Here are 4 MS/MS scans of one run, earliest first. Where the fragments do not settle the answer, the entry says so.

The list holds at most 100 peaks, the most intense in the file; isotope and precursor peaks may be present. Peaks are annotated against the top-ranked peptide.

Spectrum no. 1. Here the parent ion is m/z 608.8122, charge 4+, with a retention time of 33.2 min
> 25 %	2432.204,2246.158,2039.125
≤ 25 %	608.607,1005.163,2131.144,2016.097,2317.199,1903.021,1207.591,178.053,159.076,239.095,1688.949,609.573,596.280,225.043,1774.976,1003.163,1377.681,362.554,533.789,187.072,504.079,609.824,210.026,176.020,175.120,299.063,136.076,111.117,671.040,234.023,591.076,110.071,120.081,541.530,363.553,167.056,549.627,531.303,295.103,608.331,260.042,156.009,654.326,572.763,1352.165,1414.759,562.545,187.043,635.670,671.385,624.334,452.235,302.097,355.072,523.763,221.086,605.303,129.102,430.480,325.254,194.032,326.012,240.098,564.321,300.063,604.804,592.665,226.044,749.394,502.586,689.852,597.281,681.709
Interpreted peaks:
y1 +R	175.120
y11	1207.591
y13 +AV	1377.681
y15³⁺ +RL	549.627
y16 +K	1774.976
y17 +Q	1903.021
y18 +L	2016.097
y19 +D	2131.144
y20 +D	2246.158
y20³⁺	749.394
y21 +A	2317.199
b2 +DA	187.072
b3 +D	302.097
a2	159.076
imm(Y)	136.076
Putative peptide: DADDLQKRLAVYQAGAREGAER
Match confidence: probable
Other contenders: nothing close
Modified residues: none

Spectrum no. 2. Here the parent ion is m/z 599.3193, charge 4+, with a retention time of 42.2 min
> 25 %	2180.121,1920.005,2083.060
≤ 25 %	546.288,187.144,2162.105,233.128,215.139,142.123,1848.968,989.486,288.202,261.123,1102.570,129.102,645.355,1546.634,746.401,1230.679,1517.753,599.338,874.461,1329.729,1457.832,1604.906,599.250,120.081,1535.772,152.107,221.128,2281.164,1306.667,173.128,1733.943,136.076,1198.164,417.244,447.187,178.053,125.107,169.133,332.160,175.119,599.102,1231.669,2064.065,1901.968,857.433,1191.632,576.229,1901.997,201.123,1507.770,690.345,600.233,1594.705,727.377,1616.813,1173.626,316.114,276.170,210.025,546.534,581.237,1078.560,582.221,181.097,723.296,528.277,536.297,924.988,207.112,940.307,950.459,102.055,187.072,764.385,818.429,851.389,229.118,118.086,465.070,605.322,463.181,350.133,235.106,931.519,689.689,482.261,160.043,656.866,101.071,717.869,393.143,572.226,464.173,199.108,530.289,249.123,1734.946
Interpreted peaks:
y1 +R	175.119
y2 +L	288.202
y3 +E	417.244
y5 +VE	645.355
y6 +T	746.401
y7 +Q	874.461
y8 +D	989.486
y9 +I	1102.570
y11 +VK	1329.729
y12 +K	1457.832
y13 +F	1604.906
y14 +E	1733.943
y16 +AD	1920.005
y17 +Y	2083.060
y18 +P	2180.121
y18³⁺	727.377
y19 +T	2281.164
b2 +LT	215.139
b5 +PYA	546.288
b16	1848.968
b16²⁺	924.988
y7-NH3	857.433
y16-H2O	1901.997
y18-H2O	2162.105
b5-H2O	528.277
a2	187.144
int(TV-CO)	173.128
int(TP-H2O)	181.097
int(AD)	187.072
int(TP)	199.108
int(TV)	201.123
int(YA-CO)	207.112
int(ID)	229.118
int(PY-CO)	233.128
int(YA)	235.106
int(PY)	261.123
int(FK)	276.170
int(ADE)	316.114
int(PYA)	332.160
int(YAD)	350.133
int(PYAD)	447.187
int(ADEF)	463.181
int(PYADE)	576.229
int(PYADEF)	723.296
imm(Q)	101.071
imm(E)	102.055
imm(F)	120.081
imm(Y)	136.076
y14 isotope	1734.946
Putative peptide: LTPYADEFKVKIDQTVEELR
Match confidence: secure
Other contenders: nothing close
Modified residues: none

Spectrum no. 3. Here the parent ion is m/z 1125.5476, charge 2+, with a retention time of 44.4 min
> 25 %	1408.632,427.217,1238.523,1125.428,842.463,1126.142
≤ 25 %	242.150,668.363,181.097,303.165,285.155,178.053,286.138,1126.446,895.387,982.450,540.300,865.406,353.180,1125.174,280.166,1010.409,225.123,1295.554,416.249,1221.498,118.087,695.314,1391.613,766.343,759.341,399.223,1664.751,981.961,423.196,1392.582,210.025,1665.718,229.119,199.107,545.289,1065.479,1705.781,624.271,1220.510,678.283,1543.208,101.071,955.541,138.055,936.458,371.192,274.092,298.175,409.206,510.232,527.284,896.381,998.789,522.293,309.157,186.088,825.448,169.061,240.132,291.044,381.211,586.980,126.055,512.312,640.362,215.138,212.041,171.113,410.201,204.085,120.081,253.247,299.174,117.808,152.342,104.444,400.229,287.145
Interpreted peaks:
y1 +V	118.087
y3 +QG	303.165
y4 +L	416.249
y5 +E	545.289
y8 +PTV	842.463
y9 +L	955.541
b2 +AV	171.113
b9	865.406
b10 +A	936.458
b11 +E	1065.479
b13 +DD	1295.554
b14 +L	1408.632
b17 +PTV	1705.781
y3-H2O	285.155
y3-NH3	286.138
y4-NH3	399.223
y5-H2O	527.284
y8-NH3	825.448
b14-NH3	1391.613
int(PTV-H2O)	280.166
int(PTV)	298.175
int(PPN)	309.157
int(ELQ-H2O)	353.180
int(ELQ)	371.192
int(PPNN)	423.196
int(DLPT)	427.217
int(PPNNS)	510.232
int(PTVEL)	540.300
int(PPNNSN)	624.271
int(PTVELQ)	668.363
imm(Q)	101.071
y3-NH3 isotope	287.145
y4-NH3 isotope	400.229
Putative peptide: AVPPNNSNAAEDDLPTVELQGV
Match confidence: probable
Other contenders: nothing close
Modified residues: none

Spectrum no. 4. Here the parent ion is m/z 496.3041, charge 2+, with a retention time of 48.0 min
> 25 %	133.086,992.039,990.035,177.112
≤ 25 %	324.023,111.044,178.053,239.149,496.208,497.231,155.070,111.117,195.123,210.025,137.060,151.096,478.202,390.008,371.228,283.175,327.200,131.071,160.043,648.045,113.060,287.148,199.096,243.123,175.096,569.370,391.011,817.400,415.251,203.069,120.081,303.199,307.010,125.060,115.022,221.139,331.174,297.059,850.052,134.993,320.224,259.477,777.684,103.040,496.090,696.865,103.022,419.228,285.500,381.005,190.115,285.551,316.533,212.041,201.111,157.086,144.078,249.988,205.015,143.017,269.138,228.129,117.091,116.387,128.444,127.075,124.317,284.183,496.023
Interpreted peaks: -
Putative peptide: no reliable match

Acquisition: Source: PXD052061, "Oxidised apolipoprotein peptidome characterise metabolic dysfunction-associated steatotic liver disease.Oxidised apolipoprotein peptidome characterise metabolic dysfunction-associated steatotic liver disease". This one is from Homo sapiens. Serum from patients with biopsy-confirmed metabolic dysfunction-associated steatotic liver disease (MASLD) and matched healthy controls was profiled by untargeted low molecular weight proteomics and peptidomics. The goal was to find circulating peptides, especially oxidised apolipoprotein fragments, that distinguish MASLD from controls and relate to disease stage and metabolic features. Serum extracted with two acetonitrile-based methods (low molecular weight proteomics with trypsin digestion; endogenous peptidomics); untargeted LC-MS/MS on Q Exactive, label free, analysed with PEAKS. Sample conditions: material: serum. Prep note: protease digestion skipped. Measurements were performed with Q Exactive as the instrument.